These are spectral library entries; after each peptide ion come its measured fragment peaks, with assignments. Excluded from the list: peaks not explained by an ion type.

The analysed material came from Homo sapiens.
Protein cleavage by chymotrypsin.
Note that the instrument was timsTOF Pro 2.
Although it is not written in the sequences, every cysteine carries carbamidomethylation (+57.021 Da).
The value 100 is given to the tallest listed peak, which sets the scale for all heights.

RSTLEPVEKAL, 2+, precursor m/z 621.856
520.785	33	b9 2+
556.305	12	b10 2+
559.343	9	y5
587.336	57	b5
612.875	14	precursor-H2O 2+
613.342	6	precursor-NH3 2+
613.371	19	precursor-H2O 2+ iso1
656.416	14	y6
684.378	9	b6
755.446	24	a7
766.385	4	b7-NH3
783.437	100	b7
884.474	8	a8
912.477	80	b8
1040.562	9	b9
Chance of being right: 0.99